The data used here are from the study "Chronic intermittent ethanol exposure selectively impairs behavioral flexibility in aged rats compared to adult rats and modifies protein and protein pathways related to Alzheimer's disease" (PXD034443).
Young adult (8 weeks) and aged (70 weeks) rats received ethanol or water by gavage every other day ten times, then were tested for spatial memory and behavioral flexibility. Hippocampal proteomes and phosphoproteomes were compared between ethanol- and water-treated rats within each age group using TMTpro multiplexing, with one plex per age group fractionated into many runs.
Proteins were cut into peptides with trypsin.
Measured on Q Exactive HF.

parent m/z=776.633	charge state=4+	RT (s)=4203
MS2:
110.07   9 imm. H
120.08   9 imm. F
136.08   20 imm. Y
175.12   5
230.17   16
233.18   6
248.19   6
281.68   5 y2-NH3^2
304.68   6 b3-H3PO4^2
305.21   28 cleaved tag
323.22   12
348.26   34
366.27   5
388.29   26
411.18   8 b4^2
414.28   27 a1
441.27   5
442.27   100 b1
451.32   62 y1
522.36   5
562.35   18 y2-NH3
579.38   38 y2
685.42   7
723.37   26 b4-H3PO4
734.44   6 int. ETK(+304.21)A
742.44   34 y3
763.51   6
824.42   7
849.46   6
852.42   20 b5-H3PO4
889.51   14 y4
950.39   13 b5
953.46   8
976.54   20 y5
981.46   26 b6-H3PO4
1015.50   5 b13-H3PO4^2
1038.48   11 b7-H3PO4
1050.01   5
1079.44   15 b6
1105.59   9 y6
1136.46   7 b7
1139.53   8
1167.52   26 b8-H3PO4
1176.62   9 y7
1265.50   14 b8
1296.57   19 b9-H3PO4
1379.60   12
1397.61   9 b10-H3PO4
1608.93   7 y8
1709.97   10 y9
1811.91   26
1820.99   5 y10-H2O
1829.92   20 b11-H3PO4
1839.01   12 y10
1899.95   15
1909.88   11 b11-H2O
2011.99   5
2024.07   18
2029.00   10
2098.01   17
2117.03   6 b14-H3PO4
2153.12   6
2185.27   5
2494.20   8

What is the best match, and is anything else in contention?
(+304.21)-HPS(+79.97)DEEGEETK(+304.21)AESFYQK(+304.21) (0.99)

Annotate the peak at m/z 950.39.
The identity of the m/z 950.39 peak is b5: the first 5 residues (HPSDE), charge 1+.

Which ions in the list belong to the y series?
y1, y2, y3, y4, y5, y6, y7, y8, y9 and y10.

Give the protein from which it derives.
Microtubule-associated protein 1A (Map1a, P34926), residues 664 to 681 (other genes whose proteins hold it: 2).

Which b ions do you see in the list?
b1, b4, b5, b6, b7 and b8.